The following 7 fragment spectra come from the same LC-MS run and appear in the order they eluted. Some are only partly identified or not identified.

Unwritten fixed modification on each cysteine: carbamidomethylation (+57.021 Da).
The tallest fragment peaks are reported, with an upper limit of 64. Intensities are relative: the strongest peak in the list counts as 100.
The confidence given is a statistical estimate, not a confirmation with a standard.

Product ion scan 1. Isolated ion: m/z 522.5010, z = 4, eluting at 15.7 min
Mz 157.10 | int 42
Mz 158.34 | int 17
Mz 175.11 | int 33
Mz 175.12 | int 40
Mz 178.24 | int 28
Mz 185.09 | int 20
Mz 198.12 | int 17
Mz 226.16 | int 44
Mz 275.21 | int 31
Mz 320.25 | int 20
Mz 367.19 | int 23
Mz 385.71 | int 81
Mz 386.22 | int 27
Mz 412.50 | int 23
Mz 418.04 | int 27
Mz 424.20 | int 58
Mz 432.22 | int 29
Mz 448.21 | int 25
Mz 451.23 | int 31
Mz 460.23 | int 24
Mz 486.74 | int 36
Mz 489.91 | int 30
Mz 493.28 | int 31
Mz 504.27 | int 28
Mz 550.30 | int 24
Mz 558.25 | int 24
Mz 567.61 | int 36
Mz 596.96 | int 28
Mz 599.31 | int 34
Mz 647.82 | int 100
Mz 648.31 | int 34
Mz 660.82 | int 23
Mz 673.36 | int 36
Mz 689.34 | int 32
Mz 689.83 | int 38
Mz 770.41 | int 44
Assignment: TTPSPKT[Phospho]PPGSGEPPKSGER, weak; else TT[Phospho]PSPKTPPGSGEPPKSGER, very weak; else TTPS[Phospho]PKTPPGSGEPPKSGER, very weak; else T[Phospho]TPSPKTPPGSGEPPKSGER, very weak
These differ only in where the modification sits.
Organism: Mus musculus
Explained peaks (first sequence):
Mz 157.10 | int 42 | label ?
Mz 158.34 | int 17 | label ?
Mz 175.11 | int 33 | label a_2
Mz 175.12 | int 40 | label y_1
Mz 178.24 | int 28 | label ?
Mz 185.09 | int 20 | label b_2-H2O
Mz 198.12 | int 17 | label ?
Mz 226.16 | int 44 | label PK internal
Mz 275.21 | int 31 | label ?
Mz 320.25 | int 20 | label ?
Mz 367.19 | int 23 | label ?
Mz 385.71 | int 81 | label y_7++
Mz 386.22 | int 27 | label ?
Mz 412.50 | int 23 | label ?
Mz 418.04 | int 27 | label ?
Mz 424.20 | int 58 | label ?
Mz 432.22 | int 29 | label y_13+++
Mz 448.21 | int 25 | label y_4
Mz 451.23 | int 31 | label ?
Mz 460.23 | int 24 | label ?
Mz 486.74 | int 36 | label ?
Mz 489.91 | int 30 | label ?
Mz 493.28 | int 31 | label ?
Mz 504.27 | int 28 | label ?
Mz 550.30 | int 24 | label ?
Mz 558.25 | int 24 | label ?
Mz 567.61 | int 36 | label y_16+++
Mz 596.96 | int 28 | label ?
Mz 599.31 | int 34 | label y_12++
Mz 647.82 | int 100 | label y_13++
Mz 648.31 | int 34 | label ?
Mz 660.82 | int 23 | label ?
Mz 673.36 | int 36 | label y_6
Mz 689.34 | int 32 | label y_14-H3PO4++
Mz 689.83 | int 38 | label ?
Mz 770.41 | int 44 | label y_7

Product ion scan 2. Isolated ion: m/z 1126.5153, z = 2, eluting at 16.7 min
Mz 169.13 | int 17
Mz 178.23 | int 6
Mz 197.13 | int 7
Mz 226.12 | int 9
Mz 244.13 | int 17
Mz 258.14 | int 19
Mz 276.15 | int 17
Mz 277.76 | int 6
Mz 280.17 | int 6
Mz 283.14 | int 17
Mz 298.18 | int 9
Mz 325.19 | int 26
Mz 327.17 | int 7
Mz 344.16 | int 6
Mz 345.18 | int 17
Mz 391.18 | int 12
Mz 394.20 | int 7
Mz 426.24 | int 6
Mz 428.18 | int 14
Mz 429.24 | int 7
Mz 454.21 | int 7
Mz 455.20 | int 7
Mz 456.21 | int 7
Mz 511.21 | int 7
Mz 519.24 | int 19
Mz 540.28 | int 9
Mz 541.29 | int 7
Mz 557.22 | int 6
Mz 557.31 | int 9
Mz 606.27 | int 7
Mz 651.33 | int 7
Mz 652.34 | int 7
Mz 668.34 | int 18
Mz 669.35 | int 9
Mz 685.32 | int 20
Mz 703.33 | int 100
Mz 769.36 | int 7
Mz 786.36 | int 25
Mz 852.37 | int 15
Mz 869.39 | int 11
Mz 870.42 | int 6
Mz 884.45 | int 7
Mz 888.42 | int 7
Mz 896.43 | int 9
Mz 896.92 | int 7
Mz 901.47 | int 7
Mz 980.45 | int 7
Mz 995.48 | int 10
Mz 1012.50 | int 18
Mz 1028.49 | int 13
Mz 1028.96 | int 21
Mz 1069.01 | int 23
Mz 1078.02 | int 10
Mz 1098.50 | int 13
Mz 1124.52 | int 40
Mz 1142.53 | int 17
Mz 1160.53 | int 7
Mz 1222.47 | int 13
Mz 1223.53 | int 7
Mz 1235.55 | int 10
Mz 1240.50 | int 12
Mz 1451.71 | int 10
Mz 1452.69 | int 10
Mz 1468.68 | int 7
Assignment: DKTPVQSQQPSATT[Phospho]PSGADEK, moderate
Explained peaks:
Mz 169.13 | int 17 | label PV-CO internal
Mz 178.23 | int 6 | label ?
Mz 197.13 | int 7 | label PV internal
Mz 226.12 | int 9 | label b_2-H2O
Mz 244.13 | int 17 | label b_2
Mz 258.14 | int 19 | label y_2-H2O
Mz 276.15 | int 17 | label y_2
Mz 277.76 | int 6 | label ?
Mz 280.17 | int 6 | label TPV-H2O internal
Mz 283.14 | int 17 | label ?
Mz 298.18 | int 9 | label TPV internal
Mz 325.19 | int 26 | label PVQ internal
Mz 327.17 | int 7 | label b_3-H2O
Mz 344.16 | int 6 | label QSQ internal
Mz 345.18 | int 17 | label b_3
Mz 391.18 | int 12 | label y_3
Mz 394.20 | int 7 | label ?
Mz 426.24 | int 6 | label TPVQ internal
Mz 428.18 | int 14 | label PSGAD internal
Mz 429.24 | int 7 | label ?
Mz 454.21 | int 7 | label ?
Mz 455.20 | int 7 | label ?
Mz 456.21 | int 7 | label ?
Mz 511.21 | int 7 | label ?
Mz 519.24 | int 19 | label y_5
Mz 540.28 | int 9 | label PVQSQ internal
Mz 541.29 | int 7 | label b_5
Mz 557.22 | int 6 | label PSGADE internal
Mz 557.31 | int 9 | label ?
Mz 606.27 | int 7 | label y_6
Mz 651.33 | int 7 | label ?
Mz 652.34 | int 7 | label b_6-NH3
Mz 668.34 | int 18 | label PVQSQQ internal
Mz 669.35 | int 9 | label b_6
Mz 685.32 | int 20 | label y_7-H2O
Mz 703.33 | int 100 | label y_7
Mz 769.36 | int 7 | label ?
Mz 786.36 | int 25 | label y_8-H3PO4
Mz 852.37 | int 15 | label ?
Mz 869.39 | int 11 | label ?
Mz 870.42 | int 6 | label ?
Mz 884.45 | int 7 | label b_8
Mz 888.42 | int 7 | label ?
Mz 896.43 | int 9 | label ?
Mz 896.92 | int 7 | label ?
Mz 901.47 | int 7 | label ?
Mz 980.45 | int 7 | label ?
Mz 995.48 | int 10 | label b_9-NH3
Mz 1012.50 | int 18 | label b_9
Mz 1028.49 | int 13 | label ?
Mz 1028.96 | int 21 | label ?
Mz 1069.01 | int 23 | label ?
Mz 1078.02 | int 10 | label ?
Mz 1098.50 | int 13 | label ?
Mz 1124.52 | int 40 | label ?
Mz 1142.53 | int 17 | label y_12-H3PO4
Mz 1160.53 | int 7 | label ?
Mz 1222.47 | int 13 | label ?
Mz 1223.53 | int 7 | label ?
Mz 1235.55 | int 10 | label ?
Mz 1240.50 | int 12 | label y_12
Mz 1451.71 | int 10 | label b_14-H3PO4
Mz 1452.69 | int 10 | label ?
Mz 1468.68 | int 7 | label ?

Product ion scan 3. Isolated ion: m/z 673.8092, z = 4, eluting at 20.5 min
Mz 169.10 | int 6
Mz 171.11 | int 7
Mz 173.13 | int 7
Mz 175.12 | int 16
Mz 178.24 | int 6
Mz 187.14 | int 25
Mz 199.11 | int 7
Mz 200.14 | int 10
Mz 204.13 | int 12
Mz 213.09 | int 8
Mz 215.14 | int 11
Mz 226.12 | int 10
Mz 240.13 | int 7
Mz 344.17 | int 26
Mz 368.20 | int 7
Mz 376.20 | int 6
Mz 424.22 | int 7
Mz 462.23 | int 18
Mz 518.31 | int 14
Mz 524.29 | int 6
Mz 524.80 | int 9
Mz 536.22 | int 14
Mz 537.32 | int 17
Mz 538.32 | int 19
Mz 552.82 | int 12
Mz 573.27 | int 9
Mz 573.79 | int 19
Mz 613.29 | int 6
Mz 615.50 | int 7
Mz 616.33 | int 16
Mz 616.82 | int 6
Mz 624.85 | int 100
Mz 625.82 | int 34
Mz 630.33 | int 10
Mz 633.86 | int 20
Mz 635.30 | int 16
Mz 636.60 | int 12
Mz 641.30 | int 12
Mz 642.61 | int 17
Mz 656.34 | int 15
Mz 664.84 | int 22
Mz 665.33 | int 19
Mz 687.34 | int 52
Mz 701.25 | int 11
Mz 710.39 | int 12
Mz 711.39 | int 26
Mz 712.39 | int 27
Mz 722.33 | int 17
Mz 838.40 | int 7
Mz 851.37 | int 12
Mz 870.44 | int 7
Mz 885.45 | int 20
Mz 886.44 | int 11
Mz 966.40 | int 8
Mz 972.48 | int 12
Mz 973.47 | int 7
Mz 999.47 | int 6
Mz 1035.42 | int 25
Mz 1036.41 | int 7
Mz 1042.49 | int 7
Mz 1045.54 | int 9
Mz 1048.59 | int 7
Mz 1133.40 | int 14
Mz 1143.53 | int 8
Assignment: AKPAAQSEEETATS[Phospho]PAASPTPQSAER, very weak; else AKPAAQS[Phospho]EEETATSPAASPTPQSAER, very weak; else AKPAAQSEEET[Phospho]ATSPAASPTPQSAER, very weak; else AKPAAQSEEETAT[Phospho]SPAASPTPQSAER, very weak
These differ only in where the modification sits.
Explained peaks (first sequence):
Mz 169.10 | int 6 | label ?
Mz 171.11 | int 7 | label ?
Mz 173.13 | int 7 | label ?
Mz 175.12 | int 16 | label y_1
Mz 178.24 | int 6 | label ?
Mz 187.14 | int 25 | label ?
Mz 199.11 | int 7 | label ?
Mz 200.14 | int 10 | label b_2
Mz 204.13 | int 12 | label ?
Mz 213.09 | int 8 | label ?
Mz 215.14 | int 11 | label ?
Mz 226.12 | int 10 | label ?
Mz 240.13 | int 7 | label ?
Mz 344.17 | int 26 | label y_6++
Mz 368.20 | int 7 | label ?
Mz 376.20 | int 6 | label ?
Mz 424.22 | int 7 | label ?
Mz 462.23 | int 18 | label y_4
Mz 518.31 | int 14 | label ?
Mz 524.29 | int 6 | label ?
Mz 524.80 | int 9 | label ?
Mz 536.22 | int 14 | label ?
Mz 537.32 | int 17 | label ?
Mz 538.32 | int 19 | label ?
Mz 552.82 | int 12 | label ?
Mz 573.27 | int 9 | label y_5-NH3
Mz 573.79 | int 19 | label ?
Mz 613.29 | int 6 | label ?
Mz 615.50 | int 7 | label ?
Mz 616.33 | int 16 | label ?
Mz 616.82 | int 6 | label ?
Mz 624.85 | int 100 | label ?
Mz 625.82 | int 34 | label ?
Mz 630.33 | int 10 | label ?
Mz 633.86 | int 20 | label ?
Mz 635.30 | int 16 | label ?
Mz 636.60 | int 12 | label ?
Mz 641.30 | int 12 | label ?
Mz 642.61 | int 17 | label ?
Mz 656.34 | int 15 | label ?
Mz 664.84 | int 22 | label ?
Mz 665.33 | int 19 | label ?
Mz 687.34 | int 52 | label y_6
Mz 701.25 | int 11 | label ?
Mz 710.39 | int 12 | label ?
Mz 711.39 | int 26 | label ?
Mz 712.39 | int 27 | label ?
Mz 722.33 | int 17 | label ?
Mz 838.40 | int 7 | label ?
Mz 851.37 | int 12 | label ?
Mz 870.44 | int 7 | label ?
Mz 885.45 | int 20 | label y_8
Mz 886.44 | int 11 | label ?
Mz 966.40 | int 8 | label ?
Mz 972.48 | int 12 | label y_9
Mz 973.47 | int 7 | label ?
Mz 999.47 | int 6 | label ?
Mz 1035.42 | int 25 | label ?
Mz 1036.41 | int 7 | label ?
Mz 1042.49 | int 7 | label ?
Mz 1045.54 | int 9 | label ?
Mz 1048.59 | int 7 | label ?
Mz 1133.40 | int 14 | label ?
Mz 1143.53 | int 8 | label ?

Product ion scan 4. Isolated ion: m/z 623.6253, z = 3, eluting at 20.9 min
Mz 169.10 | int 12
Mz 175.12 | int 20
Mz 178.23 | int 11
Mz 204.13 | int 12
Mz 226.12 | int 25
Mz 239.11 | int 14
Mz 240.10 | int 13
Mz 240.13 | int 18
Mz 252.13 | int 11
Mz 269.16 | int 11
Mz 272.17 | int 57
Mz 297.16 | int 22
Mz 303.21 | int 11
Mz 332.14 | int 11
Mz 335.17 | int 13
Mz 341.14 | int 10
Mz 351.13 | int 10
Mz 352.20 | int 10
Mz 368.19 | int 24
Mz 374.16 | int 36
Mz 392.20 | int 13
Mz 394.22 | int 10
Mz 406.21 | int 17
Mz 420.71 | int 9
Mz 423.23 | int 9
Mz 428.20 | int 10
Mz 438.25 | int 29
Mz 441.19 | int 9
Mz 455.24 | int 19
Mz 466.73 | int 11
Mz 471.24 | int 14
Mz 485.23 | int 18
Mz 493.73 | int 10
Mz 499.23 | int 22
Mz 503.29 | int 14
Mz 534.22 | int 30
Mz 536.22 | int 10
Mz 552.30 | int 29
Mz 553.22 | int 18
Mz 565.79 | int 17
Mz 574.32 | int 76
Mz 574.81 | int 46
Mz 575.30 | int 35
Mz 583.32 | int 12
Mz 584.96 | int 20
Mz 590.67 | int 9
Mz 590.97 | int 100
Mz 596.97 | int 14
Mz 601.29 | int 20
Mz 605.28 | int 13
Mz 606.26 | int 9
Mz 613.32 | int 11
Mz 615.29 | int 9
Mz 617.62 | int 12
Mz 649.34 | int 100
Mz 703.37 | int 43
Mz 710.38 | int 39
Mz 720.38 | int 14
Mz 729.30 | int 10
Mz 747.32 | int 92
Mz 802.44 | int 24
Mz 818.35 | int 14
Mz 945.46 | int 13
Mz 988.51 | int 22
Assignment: RRGSGS[Phospho]AEGEVEASQLR, weak; else RRGS[Phospho]GSAEGEVEASQLR, weak
These differ only in where the modification sits.
Organism: Mus musculus
Explained peaks (first sequence):
Mz 169.10 | int 12 | label ?
Mz 175.12 | int 20 | label y_1
Mz 178.23 | int 11 | label ?
Mz 204.13 | int 12 | label ?
Mz 226.12 | int 25 | label ?
Mz 239.11 | int 14 | label ?
Mz 240.10 | int 13 | label ?
Mz 240.13 | int 18 | label ?
Mz 252.13 | int 11 | label ?
Mz 269.16 | int 11 | label ?
Mz 272.17 | int 57 | label ?
Mz 297.16 | int 22 | label ?
Mz 303.21 | int 11 | label ?
Mz 332.14 | int 11 | label b_6-H2O++
Mz 335.17 | int 13 | label ?
Mz 341.14 | int 10 | label b_6++
Mz 351.13 | int 10 | label ?
Mz 352.20 | int 10 | label ?
Mz 368.19 | int 24 | label ?
Mz 374.16 | int 36 | label ?
Mz 392.20 | int 13 | label b_8-H3PO4++
Mz 394.22 | int 10 | label ?
Mz 406.21 | int 17 | label ?
Mz 420.71 | int 9 | label b_9-H3PO4++
Mz 423.23 | int 9 | label ?
Mz 428.20 | int 10 | label ?
Mz 438.25 | int 29 | label ?
Mz 441.19 | int 9 | label ?
Mz 455.24 | int 19 | label ?
Mz 466.73 | int 11 | label ?
Mz 471.24 | int 14 | label ?
Mz 485.23 | int 18 | label b_10-H3PO4++
Mz 493.73 | int 10 | label ?
Mz 499.23 | int 22 | label ?
Mz 503.29 | int 14 | label y_4
Mz 534.22 | int 30 | label b_10++
Mz 536.22 | int 10 | label ?
Mz 552.30 | int 29 | label ?
Mz 553.22 | int 18 | label ?
Mz 565.79 | int 17 | label ?
Mz 574.32 | int 76 | label ?
Mz 574.81 | int 46 | label ?
Mz 575.30 | int 35 | label ?
Mz 583.32 | int 12 | label ?
Mz 584.96 | int 20 | label ?
Mz 590.67 | int 9 | label ?
Mz 590.97 | int 100 | label precursor-H3PO4+++
Mz 596.97 | int 14 | label ?
Mz 601.29 | int 20 | label ?
Mz 605.28 | int 13 | label ?
Mz 606.26 | int 9 | label ?
Mz 613.32 | int 11 | label ?
Mz 615.29 | int 9 | label ?
Mz 617.62 | int 12 | label precursor-H2O+++
Mz 649.34 | int 100 | label ?
Mz 703.37 | int 43 | label y_6
Mz 710.38 | int 39 | label ?
Mz 720.38 | int 14 | label ?
Mz 729.30 | int 10 | label ?
Mz 747.32 | int 92 | label ?
Mz 802.44 | int 24 | label y_7
Mz 818.35 | int 14 | label ?
Mz 945.46 | int 13 | label ?
Mz 988.51 | int 22 | label y_9

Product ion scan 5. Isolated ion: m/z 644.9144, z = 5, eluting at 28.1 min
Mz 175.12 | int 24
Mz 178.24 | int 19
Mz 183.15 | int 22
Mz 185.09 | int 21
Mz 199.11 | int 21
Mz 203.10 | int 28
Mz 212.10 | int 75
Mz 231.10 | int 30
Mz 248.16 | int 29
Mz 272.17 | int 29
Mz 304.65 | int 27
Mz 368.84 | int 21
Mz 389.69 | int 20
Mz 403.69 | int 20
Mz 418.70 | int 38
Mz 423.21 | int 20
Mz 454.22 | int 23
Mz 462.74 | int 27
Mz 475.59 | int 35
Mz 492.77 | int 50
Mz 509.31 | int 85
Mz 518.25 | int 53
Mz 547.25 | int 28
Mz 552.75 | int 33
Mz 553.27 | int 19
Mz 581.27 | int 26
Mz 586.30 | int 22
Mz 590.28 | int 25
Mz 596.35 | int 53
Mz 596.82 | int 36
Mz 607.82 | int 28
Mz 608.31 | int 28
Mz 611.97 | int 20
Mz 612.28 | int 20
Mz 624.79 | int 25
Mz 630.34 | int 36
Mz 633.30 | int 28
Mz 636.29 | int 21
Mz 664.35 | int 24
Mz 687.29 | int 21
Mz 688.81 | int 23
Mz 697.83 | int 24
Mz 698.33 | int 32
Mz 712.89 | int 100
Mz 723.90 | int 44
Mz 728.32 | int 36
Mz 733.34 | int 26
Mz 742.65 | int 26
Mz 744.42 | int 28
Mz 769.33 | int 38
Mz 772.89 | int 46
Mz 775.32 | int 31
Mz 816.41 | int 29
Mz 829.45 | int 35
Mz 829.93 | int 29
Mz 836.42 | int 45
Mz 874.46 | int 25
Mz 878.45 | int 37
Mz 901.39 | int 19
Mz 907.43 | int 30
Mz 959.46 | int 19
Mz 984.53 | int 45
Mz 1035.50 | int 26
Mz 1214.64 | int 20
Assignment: REHANIDAQSGSQAPNPSTTIS[Phospho]PGKSPPPAK, weak; else REHANIDAQSGSQAPNPSTT[Phospho]ISPGKSPPPAK, very weak; else REHANIDAQSGSQAPNPS[Phospho]TTISPGKSPPPAK, very weak; else REHANIDAQSGSQAPNPST[Phospho]TISPGKSPPPAK, very weak
These differ only in where the modification sits.
Organism: Mus musculus
Explained peaks (first sequence):
Mz 175.12 | int 24 | label ?
Mz 178.24 | int 19 | label ?
Mz 183.15 | int 22 | label ?
Mz 185.09 | int 21 | label ?
Mz 199.11 | int 21 | label ?
Mz 203.10 | int 28 | label b_3-H2O++
Mz 212.10 | int 75 | label ?
Mz 231.10 | int 30 | label ?
Mz 248.16 | int 29 | label ?
Mz 272.17 | int 29 | label ?
Mz 304.65 | int 27 | label b_5++
Mz 368.84 | int 21 | label ?
Mz 389.69 | int 20 | label ?
Mz 403.69 | int 20 | label ?
Mz 418.70 | int 38 | label b_7++
Mz 423.21 | int 20 | label b_3
Mz 454.22 | int 23 | label b_8++
Mz 462.74 | int 27 | label ?
Mz 475.59 | int 35 | label ?
Mz 492.77 | int 50 | label ?
Mz 509.31 | int 85 | label y_5
Mz 518.25 | int 53 | label b_9++
Mz 547.25 | int 28 | label ?
Mz 552.75 | int 33 | label ?
Mz 553.27 | int 19 | label ?
Mz 581.27 | int 26 | label b_11-H2O++
Mz 586.30 | int 22 | label ?
Mz 590.28 | int 25 | label b_11++
Mz 596.35 | int 53 | label y_6
Mz 596.82 | int 36 | label ?
Mz 607.82 | int 28 | label ?
Mz 608.31 | int 28 | label ?
Mz 611.97 | int 20 | label ?
Mz 612.28 | int 20 | label ?
Mz 624.79 | int 25 | label b_12-H2O++
Mz 630.34 | int 36 | label ?
Mz 633.30 | int 28 | label ?
Mz 636.29 | int 21 | label ?
Mz 664.35 | int 24 | label ?
Mz 687.29 | int 21 | label ?
Mz 688.81 | int 23 | label b_13-H2O++
Mz 697.83 | int 24 | label b_13++
Mz 698.33 | int 32 | label b_13++ iso1
Mz 712.89 | int 100 | label ?
Mz 723.90 | int 44 | label y_15-H3PO4++
Mz 728.32 | int 36 | label ?
Mz 733.34 | int 26 | label b_14++
Mz 742.65 | int 26 | label ?
Mz 744.42 | int 28 | label ?
Mz 769.33 | int 38 | label ?
Mz 772.89 | int 46 | label y_15++
Mz 775.32 | int 31 | label ?
Mz 816.41 | int 29 | label ?
Mz 829.45 | int 35 | label y_17-H3PO4++
Mz 829.93 | int 29 | label ?
Mz 836.42 | int 45 | label b_7
Mz 874.46 | int 25 | label ?
Mz 878.45 | int 37 | label y_17++
Mz 901.39 | int 19 | label ?
Mz 907.43 | int 30 | label b_8
Mz 959.46 | int 19 | label ?
Mz 984.53 | int 45 | label ?
Mz 1035.50 | int 26 | label b_9
Mz 1214.64 | int 20 | label ?

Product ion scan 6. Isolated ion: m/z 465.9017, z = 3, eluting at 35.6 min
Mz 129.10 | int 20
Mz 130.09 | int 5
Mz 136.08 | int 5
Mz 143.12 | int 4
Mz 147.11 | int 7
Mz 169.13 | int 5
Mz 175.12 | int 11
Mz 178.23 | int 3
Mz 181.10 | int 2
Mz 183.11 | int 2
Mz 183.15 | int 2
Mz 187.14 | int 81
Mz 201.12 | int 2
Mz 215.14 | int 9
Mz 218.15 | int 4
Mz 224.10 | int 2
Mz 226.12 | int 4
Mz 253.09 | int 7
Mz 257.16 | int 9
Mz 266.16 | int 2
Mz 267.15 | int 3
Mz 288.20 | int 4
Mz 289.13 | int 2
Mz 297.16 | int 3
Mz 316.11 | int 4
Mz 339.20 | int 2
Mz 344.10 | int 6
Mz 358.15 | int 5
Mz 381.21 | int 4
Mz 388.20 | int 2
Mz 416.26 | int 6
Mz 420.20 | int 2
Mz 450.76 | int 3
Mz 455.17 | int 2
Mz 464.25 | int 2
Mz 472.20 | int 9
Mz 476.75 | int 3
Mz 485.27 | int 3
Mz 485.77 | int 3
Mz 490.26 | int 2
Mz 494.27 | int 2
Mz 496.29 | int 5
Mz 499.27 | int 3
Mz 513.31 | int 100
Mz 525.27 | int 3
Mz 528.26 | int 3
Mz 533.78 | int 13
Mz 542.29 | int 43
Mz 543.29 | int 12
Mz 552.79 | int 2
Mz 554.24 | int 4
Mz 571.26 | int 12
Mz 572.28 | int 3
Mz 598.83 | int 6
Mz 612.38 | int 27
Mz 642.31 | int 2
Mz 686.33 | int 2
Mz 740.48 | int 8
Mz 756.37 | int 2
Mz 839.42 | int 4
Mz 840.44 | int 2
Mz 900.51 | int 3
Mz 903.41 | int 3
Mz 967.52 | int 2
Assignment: TLNS[Phospho]CKVPQIR, very strong
Formula: C55H99N18O20PS
Matched intensity: 63%
Organism: Mus musculus
Order not shown by the fragments: T1-L2, N3-S4
Explained peaks:
Mz 129.10 | int 20 | label ?
Mz 130.09 | int 5 | label ?
Mz 136.08 | int 5 | label ?
Mz 143.12 | int 4 | label ?
Mz 147.11 | int 7 | label ?
Mz 169.13 | int 5 | label ?
Mz 175.12 | int 11 | label y_1
Mz 178.23 | int 3 | label ?
Mz 181.10 | int 2 | label ?
Mz 183.11 | int 2 | label ?
Mz 183.15 | int 2 | label ?
Mz 187.14 | int 81 | label a_2
Mz 201.12 | int 2 | label ?
Mz 215.14 | int 9 | label b_2
Mz 218.15 | int 4 | label ?
Mz 224.10 | int 2 | label ?
Mz 226.12 | int 4 | label PQ internal
Mz 253.09 | int 7 | label ?
Mz 257.16 | int 9 | label y_4++
Mz 266.16 | int 2 | label ?
Mz 267.15 | int 3 | label ?
Mz 288.20 | int 4 | label y_2
Mz 289.13 | int 2 | label CK internal
Mz 297.16 | int 3 | label ?
Mz 316.11 | int 4 | label ?
Mz 339.20 | int 2 | label PQI internal
Mz 344.10 | int 6 | label ?
Mz 358.15 | int 5 | label ?
Mz 381.21 | int 4 | label ?
Mz 388.20 | int 2 | label CKV internal
Mz 416.26 | int 6 | label y_3
Mz 420.20 | int 2 | label ?
Mz 450.76 | int 3 | label y_7++
Mz 455.17 | int 2 | label ?
Mz 464.25 | int 2 | label ?
Mz 472.20 | int 9 | label ?
Mz 476.75 | int 3 | label ?
Mz 485.27 | int 3 | label ?
Mz 485.77 | int 3 | label ?
Mz 490.26 | int 2 | label ?
Mz 494.27 | int 2 | label ?
Mz 496.29 | int 5 | label y_4-NH3
Mz 499.27 | int 3 | label ?
Mz 513.31 | int 100 | label y_4
Mz 525.27 | int 3 | label ?
Mz 528.26 | int 3 | label ?
Mz 533.78 | int 13 | label ?
Mz 542.29 | int 43 | label y_9-H3PO4++
Mz 543.29 | int 12 | label ?
Mz 552.79 | int 2 | label ?
Mz 554.24 | int 4 | label ?
Mz 571.26 | int 12 | label ?
Mz 572.28 | int 3 | label ?
Mz 598.83 | int 6 | label y_10-H3PO4++
Mz 612.38 | int 27 | label y_5
Mz 642.31 | int 2 | label ?
Mz 686.33 | int 2 | label b_6-H3PO4
Mz 740.48 | int 8 | label y_6
Mz 756.37 | int 2 | label ?
Mz 839.42 | int 4 | label ?
Mz 840.44 | int 2 | label ?
Mz 900.51 | int 3 | label y_7
Mz 903.41 | int 3 | label ?
Mz 967.52 | int 2 | label ?

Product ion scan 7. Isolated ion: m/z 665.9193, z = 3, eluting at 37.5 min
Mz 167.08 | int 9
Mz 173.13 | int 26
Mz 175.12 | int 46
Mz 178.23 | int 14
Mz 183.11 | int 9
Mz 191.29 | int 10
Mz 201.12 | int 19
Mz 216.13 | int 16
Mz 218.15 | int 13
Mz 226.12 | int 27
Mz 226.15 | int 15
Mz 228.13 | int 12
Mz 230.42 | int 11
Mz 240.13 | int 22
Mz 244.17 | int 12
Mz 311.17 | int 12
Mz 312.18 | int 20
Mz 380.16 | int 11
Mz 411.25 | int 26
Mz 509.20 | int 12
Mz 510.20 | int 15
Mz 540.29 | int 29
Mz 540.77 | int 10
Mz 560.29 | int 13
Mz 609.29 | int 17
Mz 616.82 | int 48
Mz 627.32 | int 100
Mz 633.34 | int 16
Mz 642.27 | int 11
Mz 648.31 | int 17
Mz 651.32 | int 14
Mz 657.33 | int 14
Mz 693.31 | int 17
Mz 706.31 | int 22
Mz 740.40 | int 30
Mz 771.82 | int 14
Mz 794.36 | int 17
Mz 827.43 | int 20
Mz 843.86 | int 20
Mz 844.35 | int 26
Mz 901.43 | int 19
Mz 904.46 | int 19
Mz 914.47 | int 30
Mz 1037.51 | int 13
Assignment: IGS[Phospho]MS[Phospho]DESDSSLSEVHR, weak; else IGS[Phospho]MSDES[Phospho]DSSLSEVHR, weak; else IGSMS[Phospho]DES[Phospho]DSSLSEVHR, very weak
These differ only in where the modification sits.
Organism: Mus musculus
Explained peaks (first sequence):
Mz 167.08 | int 9 | label ?
Mz 173.13 | int 26 | label ?
Mz 175.12 | int 46 | label y_1
Mz 178.23 | int 14 | label ?
Mz 183.11 | int 9 | label ?
Mz 191.29 | int 10 | label ?
Mz 201.12 | int 19 | label ?
Mz 216.13 | int 16 | label ?
Mz 218.15 | int 13 | label ?
Mz 226.12 | int 27 | label ?
Mz 226.15 | int 15 | label ?
Mz 228.13 | int 12 | label ?
Mz 230.42 | int 11 | label ?
Mz 240.13 | int 22 | label b_3-H3PO4
Mz 244.17 | int 12 | label ?
Mz 311.17 | int 12 | label ?
Mz 312.18 | int 20 | label y_2
Mz 380.16 | int 11 | label ?
Mz 411.25 | int 26 | label y_3
Mz 509.20 | int 12 | label ?
Mz 510.20 | int 15 | label ?
Mz 540.29 | int 29 | label y_4
Mz 540.77 | int 10 | label ?
Mz 560.29 | int 13 | label ?
Mz 609.29 | int 17 | label ?
Mz 616.82 | int 48 | label ?
Mz 627.32 | int 100 | label y_5
Mz 633.34 | int 16 | label ?
Mz 642.27 | int 11 | label ?
Mz 648.31 | int 17 | label ?
Mz 651.32 | int 14 | label ?
Mz 657.33 | int 14 | label ?
Mz 693.31 | int 17 | label ?
Mz 706.31 | int 22 | label ?
Mz 740.40 | int 30 | label y_6
Mz 771.82 | int 14 | label ?
Mz 794.36 | int 17 | label ?
Mz 827.43 | int 20 | label y_7
Mz 843.86 | int 20 | label ?
Mz 844.35 | int 26 | label ?
Mz 901.43 | int 19 | label ?
Mz 904.46 | int 19 | label ?
Mz 914.47 | int 30 | label y_8
Mz 1037.51 | int 13 | label ?

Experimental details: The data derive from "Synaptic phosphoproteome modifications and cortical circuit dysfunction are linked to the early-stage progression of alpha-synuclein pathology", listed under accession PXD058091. The sample was sourced from Mus musculus. Experimental condition: strain: C57; material: sensorimotor cortex homogenate; treatment: alpha-synuclein preformed fibrils; time: 3 months post-injection; extract: phosphopeptide enrichment (PolyMAC). enzyme=trypsin. Precursors were fragmented using HCD; instrument: Orbitrap Fusion Lumos.